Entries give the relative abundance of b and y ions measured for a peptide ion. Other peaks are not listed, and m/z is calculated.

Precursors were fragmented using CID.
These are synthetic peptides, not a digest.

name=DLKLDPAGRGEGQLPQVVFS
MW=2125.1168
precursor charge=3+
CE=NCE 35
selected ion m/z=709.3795
229.118 <1> b_2
253.118 <57> y_2
293.166 <1> b_5++
352.187 <12> y_3
357.213 <2> b_3
377.211 <1> b_7++
451.255 <6> y_4
470.297 <2> b_4
483.772 <3> b_9++
512.283 <2> b_10++
576.804 <12> b_11++
579.314 <8> y_5
585.324 <18> b_5
669.344 <50> b_13++
676.366 <79> y_6
682.377 <28> b_6
687.362 <8> y_13++
722.881 <2> y_14++
725.886 <185> b_14++
753.414 <2> b_7
771.407 <16> y_15++
774.412 <8> b_15++
789.451 <13> y_7
810.436 <2> b_8
828.921 <4> y_16++
838.442 <100> b_16++
885.463 <7> y_17++
887.976 <360> b_17++
917.509 <2> y_8
937.510 <1000> b_18++
949.510 <2> y_18++
966.537 <2> b_9
974.531 <5> y_9
1006.052 <1> y_19++
1011.044 <41> b_19++
1023.558 <2> b_10
1103.573 <1> y_10
1152.601 <1> b_11
1160.595 <1> y_11
1209.622 <1> b_12
1337.681 <1> b_13
1444.754 <1> y_14
1450.765 <1> b_14

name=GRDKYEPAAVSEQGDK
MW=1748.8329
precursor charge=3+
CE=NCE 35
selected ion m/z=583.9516
214.130 <12> b_2
224.114 <1> y_4++
229.130 <1> b_4++
262.140 <14> y_2
310.661 <23> b_5++
319.161 <44> y_3
329.157 <72> b_3
332.151 <22> y_6++
375.182 <150> b_6++
381.685 <28> y_7++
417.204 <4> y_8++
423.709 <129> b_7++
447.220 <118> y_4
452.722 <4> y_9++
457.252 <79> b_4
459.227 <482> b_8++
494.746 <560> b_9++
501.249 <1000> y_10++
544.280 <328> b_10++
565.770 <11> y_11++
576.262 <54> y_5
587.796 <12> b_11++
620.315 <84> b_5
647.302 <9> y_12++
652.318 <79> b_12++
663.294 <809> y_6
711.349 <12> y_13++
716.347 <58> b_13++
744.857 <33> b_14++
749.358 <865> b_6
762.363 <607> y_7
768.862 <30> y_14++
802.371 <256> b_15++
833.400 <669> y_8
846.410 <27> b_7
904.437 <185> y_9
917.448 <30> b_8
988.485 <35> b_9
1001.490 <306> y_10
1087.553 <17> b_10
1130.532 <9> y_11
1174.585 <2> b_11
1293.596 <2> y_12
1303.628 <1> b_12

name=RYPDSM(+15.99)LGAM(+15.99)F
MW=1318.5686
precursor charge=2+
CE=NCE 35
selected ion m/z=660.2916
310.145 <1> b_5++
313.122 <157> y_2
320.172 <95> b_2
383.663 <1> b_6++
384.159 <33> y_3
417.224 <5> b_3
440.205 <3> b_7++
441.180 <59> y_4
468.716 <39> b_8++
504.234 <218> b_9++
532.251 <66> b_4
554.264 <107> y_5
577.752 <1000> b_10++
619.283 <113> b_5
701.300 <16> y_6
766.319 <126> b_6
788.332 <27> y_7
879.403 <210> b_7
903.359 <3> y_8
936.424 <90> b_8
1000.411 <109> y_9
1007.461 <296> b_9
1154.497 <28> b_10
1163.475 <1> y_10

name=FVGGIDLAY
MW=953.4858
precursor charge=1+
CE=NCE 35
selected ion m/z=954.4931
304.166 <6> b_3
361.187 <16> b_4
474.271 <61> b_5
481.229 <15> y_4
589.298 <163> b_6
594.313 <12> y_5
651.335 <11> y_6
702.382 <386> b_7
708.356 <101> y_7
773.419 <1000> b_8
807.425 <10> y_8

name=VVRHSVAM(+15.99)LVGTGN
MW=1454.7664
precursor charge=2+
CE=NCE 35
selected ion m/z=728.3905
291.130 <32> y_3
348.151 <170> y_4
355.245 <83> b_3
375.224 <33> b_7++
447.220 <146> y_5
448.742 <368> b_8++
492.304 <92> b_4
505.284 <646> b_9++
551.271 <52> y_11++
554.818 <675> b_10++
560.304 <122> y_6
579.336 <95> b_5
583.329 <222> b_11++
629.322 <102> y_12++
633.853 <464> b_12++
662.364 <452> b_13++
678.405 <433> b_6
707.339 <97> y_7
749.442 <206> b_7
778.376 <104> y_8
877.445 <23> y_9
896.477 <251> b_8
964.477 <37> y_10
1009.561 <348> b_9
1101.536 <92> y_11
1108.630 <1000> b_10
1165.651 <104> b_11
1257.637 <20> y_12
1266.699 <7> b_12
1323.720 <18> b_13
1356.705 <1> y_13

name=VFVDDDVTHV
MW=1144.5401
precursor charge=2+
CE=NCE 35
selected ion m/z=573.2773
247.144 <339> b_2
255.145 <20> y_2
343.161 <18> y_6++
346.213 <67> b_3
356.193 <36> y_3
400.675 <1> y_7++
450.209 <61> y_8++
455.261 <34> y_4
461.239 <37> b_4
514.738 <115> b_9++
523.743 <109> y_9++
576.266 <1> b_5
685.315 <92> y_6
691.293 <23> b_6
790.362 <20> b_7
800.342 <459> y_7
891.409 <8> b_8
899.411 <1000> y_8
1028.468 <8> b_9
1046.479 <42> y_9

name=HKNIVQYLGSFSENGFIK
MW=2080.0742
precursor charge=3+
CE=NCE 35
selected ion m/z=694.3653
204.136 <2> y_3++
247.148 <14> b_4++
260.197 <53> y_2
266.161 <16> b_2
289.668 <29> y_5++
296.682 <34> b_5++
354.190 <16> y_6++
360.711 <86> b_6++
380.204 <26> b_3
407.265 <54> y_3
442.243 <209> b_7++
464.287 <88> y_4
471.240 <92> y_8++
493.288 <83> b_4
498.785 <995> b_8++
514.756 <66> y_9++
527.296 <305> b_9++
543.267 <96> y_10++
570.812 <310> b_10++
578.330 <157> y_5
592.357 <167> b_5
599.809 <97> y_11++
644.346 <612> b_11++
681.340 <89> y_12++
687.862 <47> b_12++
707.372 <181> y_6
720.415 <157> b_6
745.370 <80> y_13++
752.383 <283> b_13++
794.404 <710> y_7
809.405 <142> b_14++
837.915 <96> b_15++
851.446 <40> y_15++
883.478 <192> b_7
908.467 <28> y_16++
911.450 <222> b_16++
941.473 <372> y_8
967.992 <492> b_17++
972.515 <40> y_17++
996.562 <87> b_8
1028.505 <331> y_9
1053.584 <81> b_9
1085.526 <1000> y_10
1140.616 <21> b_10
1198.610 <115> y_11
1361.674 <50> y_12
1489.732 <5> y_13
1674.823 <1> b_15